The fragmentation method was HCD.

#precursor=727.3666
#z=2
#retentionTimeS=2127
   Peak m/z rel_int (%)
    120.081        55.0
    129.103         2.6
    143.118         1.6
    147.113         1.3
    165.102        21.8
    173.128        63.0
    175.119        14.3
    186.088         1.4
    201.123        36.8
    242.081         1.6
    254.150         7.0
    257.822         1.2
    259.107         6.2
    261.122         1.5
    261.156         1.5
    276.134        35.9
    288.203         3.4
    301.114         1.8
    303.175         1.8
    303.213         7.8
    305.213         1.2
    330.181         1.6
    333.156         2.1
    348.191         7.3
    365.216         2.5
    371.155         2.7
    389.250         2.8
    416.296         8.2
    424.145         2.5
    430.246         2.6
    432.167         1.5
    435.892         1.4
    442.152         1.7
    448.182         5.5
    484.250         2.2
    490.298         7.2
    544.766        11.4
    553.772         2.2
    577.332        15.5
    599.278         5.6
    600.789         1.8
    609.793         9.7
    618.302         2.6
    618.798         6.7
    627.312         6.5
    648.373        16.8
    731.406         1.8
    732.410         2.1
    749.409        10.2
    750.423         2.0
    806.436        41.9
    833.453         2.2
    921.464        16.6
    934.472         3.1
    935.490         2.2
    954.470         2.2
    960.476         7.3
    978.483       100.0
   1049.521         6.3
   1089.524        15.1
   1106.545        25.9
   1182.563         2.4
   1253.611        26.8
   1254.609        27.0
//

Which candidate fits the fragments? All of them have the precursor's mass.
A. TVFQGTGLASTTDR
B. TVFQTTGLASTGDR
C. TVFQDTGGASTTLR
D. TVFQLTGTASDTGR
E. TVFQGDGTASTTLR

Best fit: E
b and y ions that find a matching peak: 9 for A, 8 for B, 13 for C, 8 for D and 16 for E.

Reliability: almost certain
Fragment assignments:
  175.119 y_1 +R
  288.203 y_2 +L
  389.250 y_3 +T
  490.298 y_4 +T
  577.332 y_5 +S
  648.373 y_6 +A
  749.409 y_7 +T
  806.436 y_8 +G
  921.464 y_9 +D
  978.483 y_10 +G
  1106.545 y_11 +Q
  553.772 y_11++
  1253.611 y_12 +F
  627.312 y_12++
  201.123 b_2 +TV
  348.191 b_3 +F
  731.406 y_7-H2O
  960.476 y_10-H2O
  1089.524 y_11-NH3
  544.766 y_11-H2O++
  618.302 y_12-H2O++
  618.798 y_12-NH3++
  330.181 b_3-H2O
  173.128 a_2
  186.088 internal QG
  276.134 internal FQ
  301.114 internal QGD
  333.156 internal FQG
  448.182 internal FQGD
  120.081 imm F
  1254.609 y_12 M+1